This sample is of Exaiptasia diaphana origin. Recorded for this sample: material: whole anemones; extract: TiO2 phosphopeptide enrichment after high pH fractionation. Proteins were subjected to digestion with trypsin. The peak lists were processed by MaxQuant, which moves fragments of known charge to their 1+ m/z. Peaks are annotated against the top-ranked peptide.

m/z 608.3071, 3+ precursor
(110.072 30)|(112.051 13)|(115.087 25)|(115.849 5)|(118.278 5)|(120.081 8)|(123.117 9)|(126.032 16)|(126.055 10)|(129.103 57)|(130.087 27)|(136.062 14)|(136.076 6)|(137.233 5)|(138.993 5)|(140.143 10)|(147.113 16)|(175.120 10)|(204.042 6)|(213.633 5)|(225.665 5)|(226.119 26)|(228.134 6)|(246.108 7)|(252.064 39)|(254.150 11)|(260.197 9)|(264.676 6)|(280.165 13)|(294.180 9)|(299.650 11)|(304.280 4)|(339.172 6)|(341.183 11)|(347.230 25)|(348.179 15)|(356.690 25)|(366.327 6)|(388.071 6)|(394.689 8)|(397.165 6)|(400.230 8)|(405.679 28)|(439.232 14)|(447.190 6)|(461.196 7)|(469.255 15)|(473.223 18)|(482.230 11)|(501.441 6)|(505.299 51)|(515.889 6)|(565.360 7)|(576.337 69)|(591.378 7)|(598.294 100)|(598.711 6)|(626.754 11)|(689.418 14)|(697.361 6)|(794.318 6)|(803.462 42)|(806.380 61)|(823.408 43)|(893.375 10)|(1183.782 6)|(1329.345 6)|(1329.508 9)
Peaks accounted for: y1 +K 147.113, y2 +L 260.197, y3 +S 347.230, y5 +SA 505.299, y6 +A 576.337, y7 +L 689.418, y8 +N 803.462, b3 +KRD 400.230, b6^2 +S[Phospho]EP 397.165, b7^2 +Q 461.196, y1-18 129.103, y1-17 130.087, b4-98 469.255, b5-98 598.294, b5-98^2 299.650, b6-98^2 348.179, b7-98 823.408, internal PQ 226.119, internal QV 228.134, internal SAS 246.108, internal PQVN 439.232
Assignment: KRDS[Phospho]EPQVNLASASLK [99%]
Calculated monoisotopic mass: 1821.8986 Da
Mass error: +0.5 ppm
Intensity explained: 51%
Backbone bonds with an ion: 10 of 15
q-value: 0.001
Observed mass: 1821.899 Da